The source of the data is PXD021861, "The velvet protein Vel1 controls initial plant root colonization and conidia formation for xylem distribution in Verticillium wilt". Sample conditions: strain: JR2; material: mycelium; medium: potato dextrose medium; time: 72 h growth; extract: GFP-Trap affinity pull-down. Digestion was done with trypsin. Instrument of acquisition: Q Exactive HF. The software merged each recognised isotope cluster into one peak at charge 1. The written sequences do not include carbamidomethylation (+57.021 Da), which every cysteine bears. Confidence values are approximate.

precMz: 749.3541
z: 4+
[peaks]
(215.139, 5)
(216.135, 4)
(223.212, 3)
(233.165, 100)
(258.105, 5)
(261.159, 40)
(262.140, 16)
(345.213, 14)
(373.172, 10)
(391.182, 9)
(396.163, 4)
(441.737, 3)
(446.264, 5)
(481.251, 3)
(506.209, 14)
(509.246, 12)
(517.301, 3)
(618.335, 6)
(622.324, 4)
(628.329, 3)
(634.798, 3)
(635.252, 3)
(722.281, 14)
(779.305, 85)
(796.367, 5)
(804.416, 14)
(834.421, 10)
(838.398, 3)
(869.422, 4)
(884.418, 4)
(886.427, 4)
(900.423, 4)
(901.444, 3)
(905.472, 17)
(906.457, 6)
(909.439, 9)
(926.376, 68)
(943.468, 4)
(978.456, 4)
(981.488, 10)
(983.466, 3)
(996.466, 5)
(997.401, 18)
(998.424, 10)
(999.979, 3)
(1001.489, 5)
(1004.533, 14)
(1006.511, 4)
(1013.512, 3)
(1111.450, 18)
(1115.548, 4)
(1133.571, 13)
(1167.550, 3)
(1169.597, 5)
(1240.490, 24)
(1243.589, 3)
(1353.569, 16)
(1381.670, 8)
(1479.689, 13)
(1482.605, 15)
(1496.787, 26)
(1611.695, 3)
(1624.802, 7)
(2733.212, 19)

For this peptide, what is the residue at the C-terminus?
Lysine, symbol K.

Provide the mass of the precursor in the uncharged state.
Mass (neutral) 2993.387 Da, computed as (m/z − 1.00728) × 4.

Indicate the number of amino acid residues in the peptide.
The peptide is 27 residues long.

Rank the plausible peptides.
IFIGNSHLDTASKQELENAFGSEDEDK
Estimated probability: 99%

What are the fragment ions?
| m/z | ion |
|---|---|
| 216.135 | int. SK |
| 233.165 | a2 |
| 261.159 | b2 |
| 262.140 | y2 |
| 373.172 | y3-H2O |
| 391.182 | y3 |
| 396.163 | int. GNSH |
| 441.737 | b8++ |
| 506.209 | y4 |
| 635.252 | y5 |
| 722.281 | y6 |
| 779.305 | y7 |
| 926.376 | y8 |
| 997.401 | y9 |
| 1111.450 | y10 |
| 1169.597 | b11 |
| 1240.490 | y11 |
| 1353.569 | y12 |
| 1482.605 | y13 |
| 1624.802 | b15-NH3 |

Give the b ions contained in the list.
b2, b8 and b11.

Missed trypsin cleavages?
After K13; 1 in total.